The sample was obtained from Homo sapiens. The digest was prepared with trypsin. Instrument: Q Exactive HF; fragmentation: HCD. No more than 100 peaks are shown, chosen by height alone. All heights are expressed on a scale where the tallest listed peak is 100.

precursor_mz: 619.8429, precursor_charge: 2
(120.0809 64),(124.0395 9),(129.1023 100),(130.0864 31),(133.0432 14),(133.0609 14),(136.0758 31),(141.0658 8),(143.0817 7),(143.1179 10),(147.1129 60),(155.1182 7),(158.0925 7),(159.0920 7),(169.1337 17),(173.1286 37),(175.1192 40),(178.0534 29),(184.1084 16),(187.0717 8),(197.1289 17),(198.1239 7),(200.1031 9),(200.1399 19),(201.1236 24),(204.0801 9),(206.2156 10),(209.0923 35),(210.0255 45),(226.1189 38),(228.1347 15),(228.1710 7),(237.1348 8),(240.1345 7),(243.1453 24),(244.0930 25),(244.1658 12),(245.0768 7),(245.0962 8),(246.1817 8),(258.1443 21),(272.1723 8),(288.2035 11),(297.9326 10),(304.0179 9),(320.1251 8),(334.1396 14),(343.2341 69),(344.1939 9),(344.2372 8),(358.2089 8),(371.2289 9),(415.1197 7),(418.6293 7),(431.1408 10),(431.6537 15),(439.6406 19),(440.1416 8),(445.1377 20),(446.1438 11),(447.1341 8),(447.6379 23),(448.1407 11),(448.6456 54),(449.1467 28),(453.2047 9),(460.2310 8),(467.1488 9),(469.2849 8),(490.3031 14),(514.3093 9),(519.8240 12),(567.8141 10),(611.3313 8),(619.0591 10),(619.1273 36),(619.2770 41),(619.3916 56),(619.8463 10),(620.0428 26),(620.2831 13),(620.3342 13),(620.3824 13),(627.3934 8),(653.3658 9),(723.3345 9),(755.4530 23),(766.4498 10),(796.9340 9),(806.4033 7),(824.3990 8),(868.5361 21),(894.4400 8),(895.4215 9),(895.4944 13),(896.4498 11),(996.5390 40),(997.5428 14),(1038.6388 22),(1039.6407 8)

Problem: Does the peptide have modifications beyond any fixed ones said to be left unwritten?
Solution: None to report.

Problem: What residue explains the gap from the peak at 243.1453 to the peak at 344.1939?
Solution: The gap amounts to 101.0486; the matching residue is threonine (T) at residue mass 101.0477.

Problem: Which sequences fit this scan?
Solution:
1. NKTELYFPVK | secure, 99%

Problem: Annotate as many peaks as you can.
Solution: 129.1023 [y_1-H2O]; 343.2341 [y_3]; 120.0809 [immonium F]; 147.1129 [y_1]; 996.5390 [y_8]; 226.1189 [b_2-NH3]; 130.0864 [y_1-NH3]; 136.0758 [immonium Y]; 243.1453 [b_2]; 997.5428 [y_8 isotope]; 490.3031 [y_4]; 895.4944 [y_7]; 896.4498 [b_7]; 766.4498 [y_6]; 619.8463 [p++]; 653.3658 [y_5]; 344.1939 [b_3]; 344.2372 [y_3 isotope]; 246.1817 [y_2]; 611.3313 [p-NH3++]; 228.1710 [y_2-H2O]

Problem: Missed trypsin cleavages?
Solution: 1, after K2.

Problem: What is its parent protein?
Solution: Histone H2B.N (H2BN1, P0DW85), residues 14 to 23.

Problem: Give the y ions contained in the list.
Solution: y1, y2, y3, y4, y5, y6, y7 and y8.

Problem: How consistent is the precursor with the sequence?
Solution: The mass error is +0.5 ppm, as the calculated m/z is 619.8426.